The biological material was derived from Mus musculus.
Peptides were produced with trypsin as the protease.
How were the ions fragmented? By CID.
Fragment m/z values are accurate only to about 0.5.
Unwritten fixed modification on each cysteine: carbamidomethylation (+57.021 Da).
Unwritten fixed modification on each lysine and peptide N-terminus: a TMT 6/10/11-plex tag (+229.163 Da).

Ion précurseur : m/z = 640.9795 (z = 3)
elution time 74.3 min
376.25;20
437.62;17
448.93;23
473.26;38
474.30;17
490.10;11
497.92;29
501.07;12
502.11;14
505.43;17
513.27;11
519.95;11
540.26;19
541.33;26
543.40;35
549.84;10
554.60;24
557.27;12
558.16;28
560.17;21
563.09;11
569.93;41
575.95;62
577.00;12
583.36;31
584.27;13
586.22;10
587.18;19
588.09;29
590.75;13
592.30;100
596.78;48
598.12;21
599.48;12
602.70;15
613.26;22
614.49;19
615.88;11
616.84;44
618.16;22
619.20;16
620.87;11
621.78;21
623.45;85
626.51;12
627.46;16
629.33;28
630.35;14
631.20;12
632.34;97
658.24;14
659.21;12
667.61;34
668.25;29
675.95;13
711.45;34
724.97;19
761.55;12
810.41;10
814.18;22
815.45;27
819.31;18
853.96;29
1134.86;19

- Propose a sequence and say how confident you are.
  1) S[+79.9663]PS[+79.9663]PVHLPEDPK (good)

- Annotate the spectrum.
  y1 = 376.25 | y2 = 473.26 | b3-H3PO4 = 563.09 | y3 = 588.09 | b8^2+ = 602.70 | b9-H3PO4^2+ = 618.16 | b9-H2O^2+ = 658.24 | b9^2+ = 667.61 | y5 = 814.18

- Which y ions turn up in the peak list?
  y1, y2, y3 and y5.

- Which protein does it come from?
  La-related protein 4B (Larp4b, Q6A0A2), residues 601 to 612.

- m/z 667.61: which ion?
  m/z 667.61 is b9^2+: the first 9 residues (SPSPVHLPE), charge 2+.